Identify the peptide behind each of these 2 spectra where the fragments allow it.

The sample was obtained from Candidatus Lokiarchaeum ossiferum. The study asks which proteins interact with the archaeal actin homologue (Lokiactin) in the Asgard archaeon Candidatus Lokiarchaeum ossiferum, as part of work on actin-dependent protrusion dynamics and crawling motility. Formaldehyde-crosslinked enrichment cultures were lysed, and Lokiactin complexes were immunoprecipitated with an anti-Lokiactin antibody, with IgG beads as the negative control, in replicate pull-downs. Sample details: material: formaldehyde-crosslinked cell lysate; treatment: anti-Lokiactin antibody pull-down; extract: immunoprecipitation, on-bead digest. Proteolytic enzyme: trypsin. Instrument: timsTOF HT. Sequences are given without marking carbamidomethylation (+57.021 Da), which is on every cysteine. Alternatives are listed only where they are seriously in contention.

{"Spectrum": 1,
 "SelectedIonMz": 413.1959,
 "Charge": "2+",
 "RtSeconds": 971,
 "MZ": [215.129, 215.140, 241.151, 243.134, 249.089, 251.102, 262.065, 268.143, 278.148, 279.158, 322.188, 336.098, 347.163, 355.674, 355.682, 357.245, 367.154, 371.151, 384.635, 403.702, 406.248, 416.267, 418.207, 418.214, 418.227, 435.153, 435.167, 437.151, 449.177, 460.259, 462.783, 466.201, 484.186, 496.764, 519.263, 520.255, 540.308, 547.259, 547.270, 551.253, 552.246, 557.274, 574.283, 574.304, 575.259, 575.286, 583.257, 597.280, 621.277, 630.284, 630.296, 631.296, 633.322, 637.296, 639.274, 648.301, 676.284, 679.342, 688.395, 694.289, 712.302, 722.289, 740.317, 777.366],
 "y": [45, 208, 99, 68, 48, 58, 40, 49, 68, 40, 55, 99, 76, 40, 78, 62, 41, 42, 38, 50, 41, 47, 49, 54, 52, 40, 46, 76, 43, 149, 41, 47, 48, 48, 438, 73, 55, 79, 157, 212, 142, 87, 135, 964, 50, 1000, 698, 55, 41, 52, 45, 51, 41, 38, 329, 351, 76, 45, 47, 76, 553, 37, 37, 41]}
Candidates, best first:
* IETGM(+15.99)MK (prob. 65%)
* IETGMM(+15.99)K (prob. 20%)
These differ only in where the modification sits.
Assigned peaks (top candidate):
- a2, 215.14
- b2, 243.13
- y2, 278.15
- y4-CH4SO, 418.21
- internal ETGM(+15.99), 435.15
- internal TGM(+15.99)M, 437.15
- y5-CH4SO, 519.26
- y5, 583.26
- y6-CH4SO, 648.30
- y6-H2O, 694.29
- y6, 712.30

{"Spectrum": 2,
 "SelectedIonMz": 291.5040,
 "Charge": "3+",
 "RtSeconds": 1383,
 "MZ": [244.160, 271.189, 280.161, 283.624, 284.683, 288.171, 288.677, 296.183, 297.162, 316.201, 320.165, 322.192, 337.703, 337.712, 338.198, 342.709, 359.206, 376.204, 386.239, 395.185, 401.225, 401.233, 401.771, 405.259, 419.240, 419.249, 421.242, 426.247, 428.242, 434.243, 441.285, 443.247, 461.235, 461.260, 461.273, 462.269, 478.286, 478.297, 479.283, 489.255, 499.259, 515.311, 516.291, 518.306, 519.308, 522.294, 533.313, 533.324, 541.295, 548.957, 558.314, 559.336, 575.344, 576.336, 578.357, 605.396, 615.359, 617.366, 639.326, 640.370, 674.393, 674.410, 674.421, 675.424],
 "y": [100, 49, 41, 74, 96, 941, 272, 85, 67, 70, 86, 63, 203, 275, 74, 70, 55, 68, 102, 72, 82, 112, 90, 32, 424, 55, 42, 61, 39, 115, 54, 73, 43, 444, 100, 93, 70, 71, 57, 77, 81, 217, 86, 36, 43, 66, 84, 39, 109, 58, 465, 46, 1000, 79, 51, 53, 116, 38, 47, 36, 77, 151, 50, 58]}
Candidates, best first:
* TPVPFRR (prob. 80%)
Assigned peaks:
- b3-H2O, 280.16
- y4^2+, 288.17
- y5^2+, 337.71
- y6^2+, 386.24
- internal PFR, 401.23
- y3-NH3, 461.26
- y3, 478.29
- y4-NH3, 558.31
- y4, 575.34
- y5, 674.41